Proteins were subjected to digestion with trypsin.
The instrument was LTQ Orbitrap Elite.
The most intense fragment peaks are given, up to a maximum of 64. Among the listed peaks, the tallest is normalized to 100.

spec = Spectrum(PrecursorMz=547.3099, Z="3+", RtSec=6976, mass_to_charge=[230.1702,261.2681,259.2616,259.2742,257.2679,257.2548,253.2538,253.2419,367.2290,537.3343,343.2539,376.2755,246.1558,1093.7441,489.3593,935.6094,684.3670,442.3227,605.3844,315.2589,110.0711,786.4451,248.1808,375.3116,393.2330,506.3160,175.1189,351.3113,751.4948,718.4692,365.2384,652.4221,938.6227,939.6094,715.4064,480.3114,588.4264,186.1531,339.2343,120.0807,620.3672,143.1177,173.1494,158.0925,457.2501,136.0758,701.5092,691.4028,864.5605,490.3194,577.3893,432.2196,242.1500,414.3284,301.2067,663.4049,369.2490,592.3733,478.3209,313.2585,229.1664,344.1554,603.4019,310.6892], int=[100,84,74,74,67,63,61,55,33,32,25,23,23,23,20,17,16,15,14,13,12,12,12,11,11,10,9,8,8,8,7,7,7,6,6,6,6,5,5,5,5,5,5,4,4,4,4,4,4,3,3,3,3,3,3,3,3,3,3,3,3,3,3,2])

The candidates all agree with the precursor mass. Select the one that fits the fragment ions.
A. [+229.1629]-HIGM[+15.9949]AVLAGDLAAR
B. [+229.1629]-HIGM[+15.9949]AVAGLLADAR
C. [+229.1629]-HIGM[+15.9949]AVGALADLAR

B fits best.

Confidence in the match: near certain
Fragment ions: 110.0711 -> immonium H; 158.0925 -> y1-17; 175.1189 -> y1; 230.1702 -> tag ion; 246.1558 -> y2; 339.2343 -> a1; 344.1554 -> y3-17; 367.2290 -> b1; 432.2196 -> y4; 480.3114 -> b2; 537.3343 -> b3; 620.3672 -> b4-64; 684.3670 -> b4; 715.4064 -> y7; 786.4451 -> y8